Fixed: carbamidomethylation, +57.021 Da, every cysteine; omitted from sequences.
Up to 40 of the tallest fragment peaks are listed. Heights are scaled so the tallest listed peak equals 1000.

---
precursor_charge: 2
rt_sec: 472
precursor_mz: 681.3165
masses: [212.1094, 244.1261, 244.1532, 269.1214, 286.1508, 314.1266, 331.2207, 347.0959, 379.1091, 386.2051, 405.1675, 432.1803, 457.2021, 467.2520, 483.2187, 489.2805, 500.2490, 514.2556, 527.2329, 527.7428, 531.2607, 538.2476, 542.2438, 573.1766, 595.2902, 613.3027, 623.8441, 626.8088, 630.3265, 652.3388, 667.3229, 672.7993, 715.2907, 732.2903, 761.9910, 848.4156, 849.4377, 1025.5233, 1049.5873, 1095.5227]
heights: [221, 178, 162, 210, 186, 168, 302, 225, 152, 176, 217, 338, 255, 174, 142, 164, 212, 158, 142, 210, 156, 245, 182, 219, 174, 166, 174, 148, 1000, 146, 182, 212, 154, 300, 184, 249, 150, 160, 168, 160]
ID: GTQVCADPSDRR, fairly confident
Calculated monoisotopic mass: 1360.6154 Da
Share of listed intensity explained: 31%
Bond coverage: 4 of 11
Species: Mus musculus
Precursor neutral mass: 1360.618 Da
Residues the ladder does not order: G1-Q3, C5-D7, P8-D10
Peak identities: 331.2207 -> y_2; 630.3265 -> y_5; 538.2476 -> y_9++; 386.2051 -> b_4; 732.2903 -> b_7; 613.3027 -> y_5-NH3; 269.1214 -> b_3-H2O; 672.7993 -> parent-NH3++

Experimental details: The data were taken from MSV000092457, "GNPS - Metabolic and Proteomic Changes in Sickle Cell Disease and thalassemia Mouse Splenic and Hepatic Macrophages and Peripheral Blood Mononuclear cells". Sample: Mus musculus. Conditions of this sample: material: spleen macrophages; health: beta-thalassemia; genotype: Hbbth3/+ (heterozygous beta1/beta2 globin deletion). enzyme=trypsin. MS used: timsTOF Pro 2.